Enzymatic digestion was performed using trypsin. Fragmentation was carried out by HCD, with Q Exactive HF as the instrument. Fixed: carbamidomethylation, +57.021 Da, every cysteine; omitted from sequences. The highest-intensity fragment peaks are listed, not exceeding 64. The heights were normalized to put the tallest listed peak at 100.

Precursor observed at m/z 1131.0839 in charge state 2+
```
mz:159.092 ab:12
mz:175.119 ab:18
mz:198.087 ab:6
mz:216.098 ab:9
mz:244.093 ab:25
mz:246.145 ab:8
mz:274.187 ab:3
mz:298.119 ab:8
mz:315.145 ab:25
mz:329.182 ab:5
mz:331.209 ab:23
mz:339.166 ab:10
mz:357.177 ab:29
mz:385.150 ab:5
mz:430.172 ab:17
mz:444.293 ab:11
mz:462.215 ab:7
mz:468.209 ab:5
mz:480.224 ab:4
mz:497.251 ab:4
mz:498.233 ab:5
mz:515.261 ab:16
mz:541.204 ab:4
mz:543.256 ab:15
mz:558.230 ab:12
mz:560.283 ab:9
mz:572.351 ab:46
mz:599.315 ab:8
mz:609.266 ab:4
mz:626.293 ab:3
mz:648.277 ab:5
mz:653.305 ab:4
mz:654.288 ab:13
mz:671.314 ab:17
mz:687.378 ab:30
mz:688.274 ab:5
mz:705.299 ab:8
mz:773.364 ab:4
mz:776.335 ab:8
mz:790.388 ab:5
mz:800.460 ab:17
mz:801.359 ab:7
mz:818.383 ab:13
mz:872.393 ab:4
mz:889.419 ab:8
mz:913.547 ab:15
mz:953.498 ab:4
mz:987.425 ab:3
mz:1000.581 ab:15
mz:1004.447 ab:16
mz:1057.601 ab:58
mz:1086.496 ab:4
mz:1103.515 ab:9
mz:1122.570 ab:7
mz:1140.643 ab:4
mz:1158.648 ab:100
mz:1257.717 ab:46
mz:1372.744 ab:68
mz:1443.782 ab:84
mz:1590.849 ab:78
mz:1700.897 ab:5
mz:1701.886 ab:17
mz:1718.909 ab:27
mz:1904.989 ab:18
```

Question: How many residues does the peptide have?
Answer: It contains 20 residues.

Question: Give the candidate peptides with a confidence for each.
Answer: LDQWQFADVTGSLIDQLGVR
Confidence in the match: almost certain, 99%

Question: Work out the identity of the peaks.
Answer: 159.092 Imm-W, 175.119 y1, 216.098 internal DQ-CO, 244.093 internal DQ, 274.187 y2, 315.145 internal QW, 329.182 a3, 331.209 y3, 339.166 b3-H2O, 357.177 b3, 430.172 internal DQW, 444.293 y4, 462.215 internal WQF, 515.261 a4, 543.256 b4, 558.230 internal DQWQ, 572.351 y5, 653.305 b5-H2O, 654.288 b5-NH3, 671.314 b5, 687.378 y6, 790.388 a6, 800.460 y7, 801.359 b6-NH3, 818.383 b6, 872.393 b7-NH3, 889.419 b7, 913.547 y8, 987.425 b8-NH3, 1000.581 y9, 1004.447 b8, 1057.601 y10, 1086.496 b9-NH3, 1103.515 b9, 1122.570 p-NH3^2+, 1140.643 y11-H2O, 1158.648 y11, 1257.717 y12, 1372.744 y13, 1443.782 y14, 1590.849 y15, 1700.897 y16-H2O, 1701.886 y16-NH3, 1718.909 y16, 1904.989 y17

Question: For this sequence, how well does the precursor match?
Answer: A theoretical m/z of 1131.0817 puts the error at +2.0 ppm.

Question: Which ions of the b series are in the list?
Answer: b3, b4, b5, b6, b7, b8 and b9.